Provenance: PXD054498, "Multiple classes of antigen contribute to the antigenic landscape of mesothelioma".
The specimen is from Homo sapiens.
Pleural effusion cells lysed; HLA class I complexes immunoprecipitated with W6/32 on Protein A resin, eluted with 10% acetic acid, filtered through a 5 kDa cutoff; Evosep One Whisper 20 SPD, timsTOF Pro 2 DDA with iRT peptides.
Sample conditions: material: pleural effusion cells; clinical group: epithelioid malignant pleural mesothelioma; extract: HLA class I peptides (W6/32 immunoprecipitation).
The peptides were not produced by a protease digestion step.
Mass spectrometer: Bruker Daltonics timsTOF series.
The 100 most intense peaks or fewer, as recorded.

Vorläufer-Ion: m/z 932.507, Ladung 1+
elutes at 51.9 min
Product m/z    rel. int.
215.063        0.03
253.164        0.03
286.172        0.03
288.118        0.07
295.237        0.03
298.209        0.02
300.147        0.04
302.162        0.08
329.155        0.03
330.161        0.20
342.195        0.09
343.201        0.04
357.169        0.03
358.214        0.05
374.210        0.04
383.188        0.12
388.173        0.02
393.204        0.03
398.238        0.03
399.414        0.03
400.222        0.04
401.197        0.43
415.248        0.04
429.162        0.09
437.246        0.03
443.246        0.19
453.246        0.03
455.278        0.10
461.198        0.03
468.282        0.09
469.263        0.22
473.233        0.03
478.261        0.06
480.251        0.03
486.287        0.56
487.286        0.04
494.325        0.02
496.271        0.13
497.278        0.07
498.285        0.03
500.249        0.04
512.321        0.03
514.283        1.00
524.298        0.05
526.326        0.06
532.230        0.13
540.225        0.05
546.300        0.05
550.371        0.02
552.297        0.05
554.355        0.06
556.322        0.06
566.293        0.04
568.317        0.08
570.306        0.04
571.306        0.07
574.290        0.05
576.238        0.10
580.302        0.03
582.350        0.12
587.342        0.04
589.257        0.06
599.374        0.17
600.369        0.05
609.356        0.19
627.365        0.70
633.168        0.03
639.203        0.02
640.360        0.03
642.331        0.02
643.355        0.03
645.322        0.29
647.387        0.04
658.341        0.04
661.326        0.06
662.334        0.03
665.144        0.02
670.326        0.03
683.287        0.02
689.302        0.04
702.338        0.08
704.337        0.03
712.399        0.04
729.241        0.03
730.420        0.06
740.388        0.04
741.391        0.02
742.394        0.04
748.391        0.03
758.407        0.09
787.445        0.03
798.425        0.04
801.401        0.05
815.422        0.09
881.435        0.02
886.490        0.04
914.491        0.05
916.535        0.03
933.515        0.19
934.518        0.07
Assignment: LATDILMGV, confident
PTMs: none
Calculated monoisotopic mass: 931.5049 Da
Explained intensity: 54%
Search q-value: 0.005
Protein match: ATP-dependent RNA helicase DHX15 (DHX15, O43143)
Location: 267-275
Residues the ladder does not order: L1-A2
Peak assignments: 286.17 (b3), 288.12 (int. ATD), 330.16 (int. TDI), 342.20 (int. DIL), 343.20 (int. DIL iso1), 358.21 (int. ILM), 383.19 (b4-H2O), 401.20 (b4), 443.25 (int. TDIL), 473.23 (int. DILM), 486.29 (a5), 487.29 (a5 iso1), 496.27 (b5-H2O), 497.28 (b5-H2O iso1), 498.29 (b5-H2O iso2), 514.28 (b5), 599.37 (a6), 600.37 (a6 iso1), 609.36 (b6-H2O), 627.37 (b6), 740.39 (b7-H2O), 741.39 (b7-H2O iso1), 748.39 (y7), 758.41 (b7), 801.40 (y8-H2O), 815.42 (b8), 914.49 (p-H2O)